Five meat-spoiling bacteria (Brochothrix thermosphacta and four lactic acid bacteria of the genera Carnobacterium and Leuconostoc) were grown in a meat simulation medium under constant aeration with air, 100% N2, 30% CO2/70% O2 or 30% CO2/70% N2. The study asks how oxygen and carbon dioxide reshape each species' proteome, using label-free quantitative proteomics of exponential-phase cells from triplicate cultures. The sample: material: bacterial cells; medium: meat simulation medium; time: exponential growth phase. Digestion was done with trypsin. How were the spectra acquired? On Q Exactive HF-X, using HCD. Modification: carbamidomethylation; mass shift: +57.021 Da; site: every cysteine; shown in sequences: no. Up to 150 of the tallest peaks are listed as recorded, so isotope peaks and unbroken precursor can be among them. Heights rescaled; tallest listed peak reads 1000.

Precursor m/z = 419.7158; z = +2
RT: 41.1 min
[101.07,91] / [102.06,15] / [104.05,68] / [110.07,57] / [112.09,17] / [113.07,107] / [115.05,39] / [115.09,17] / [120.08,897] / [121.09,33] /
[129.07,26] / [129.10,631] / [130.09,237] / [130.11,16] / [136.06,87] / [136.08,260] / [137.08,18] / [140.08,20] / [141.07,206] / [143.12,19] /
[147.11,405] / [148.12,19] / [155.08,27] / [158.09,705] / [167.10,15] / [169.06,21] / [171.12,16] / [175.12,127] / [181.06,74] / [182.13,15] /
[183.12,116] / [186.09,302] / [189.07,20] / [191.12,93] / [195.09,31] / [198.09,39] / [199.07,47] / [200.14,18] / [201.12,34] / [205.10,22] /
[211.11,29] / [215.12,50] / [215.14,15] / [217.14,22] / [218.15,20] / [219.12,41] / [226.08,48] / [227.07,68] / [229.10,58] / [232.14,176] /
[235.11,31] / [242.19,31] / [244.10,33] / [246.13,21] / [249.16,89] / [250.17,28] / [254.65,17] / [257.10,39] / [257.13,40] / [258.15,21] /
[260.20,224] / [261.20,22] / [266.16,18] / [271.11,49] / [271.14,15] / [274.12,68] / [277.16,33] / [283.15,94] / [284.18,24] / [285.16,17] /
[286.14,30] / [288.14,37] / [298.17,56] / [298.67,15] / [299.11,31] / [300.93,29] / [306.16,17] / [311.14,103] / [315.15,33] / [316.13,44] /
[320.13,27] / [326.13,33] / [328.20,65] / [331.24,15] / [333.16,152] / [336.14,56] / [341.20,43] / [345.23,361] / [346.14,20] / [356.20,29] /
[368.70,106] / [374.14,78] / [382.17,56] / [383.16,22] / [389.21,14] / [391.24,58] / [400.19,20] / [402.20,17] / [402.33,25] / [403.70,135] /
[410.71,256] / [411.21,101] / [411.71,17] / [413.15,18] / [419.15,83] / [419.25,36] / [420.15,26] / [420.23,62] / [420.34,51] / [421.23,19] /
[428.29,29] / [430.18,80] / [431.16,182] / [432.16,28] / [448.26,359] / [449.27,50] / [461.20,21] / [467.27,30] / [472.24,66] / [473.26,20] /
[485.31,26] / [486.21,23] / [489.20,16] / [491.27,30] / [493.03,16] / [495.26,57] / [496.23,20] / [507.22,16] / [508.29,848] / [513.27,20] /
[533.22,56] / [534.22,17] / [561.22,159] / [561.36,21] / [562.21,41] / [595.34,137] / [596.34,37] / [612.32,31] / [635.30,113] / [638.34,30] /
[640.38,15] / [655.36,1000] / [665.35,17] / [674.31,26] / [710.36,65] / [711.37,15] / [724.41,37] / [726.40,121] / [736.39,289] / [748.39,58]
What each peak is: [(120.08, "imm F"), (129.10, "y1-H2O"), (147.11, "y1"), (448.26, "y4"), (410.71, "p-H2O(2+)"), (130.09, "y1-NH3"), (260.20, "y2"), (431.16, "b4-NH3"), (561.22, "b5-H2O"), (595.34, "y5"), (411.21, "p-H2O(2+) M+1"), (101.07, "a1"), (430.18, "b4-H2O"), (374.14, "b3-NH3"), (227.07, "b2-NH3"), (104.05, "imm M"), (710.36, "y6"), (391.24, "y3"), (336.14, "int. FGM"), (298.17, "y5(2+)"), (449.27, "y4 M+1"), (226.08, "b2-H2O"), (596.34, "y5 M+1"), (121.09, "imm F M+1"), (244.10, "b2"), (242.19, "y2-H2O"), (432.16, "b4-NH3 M+1"), (320.13, "int. DFG"), (674.31, "b6-H2O"), (261.20, "y2 M+1"), (148.12, "y1 M+1"), (130.11, "y1-H2O M+1"), (298.67, "y5(2+) M+1")]
Ranked matches:
1. QDFGMIK - 99%
Mods: none
Formula: C37H59N9O11S
Precursor mass error: +13.8 ppm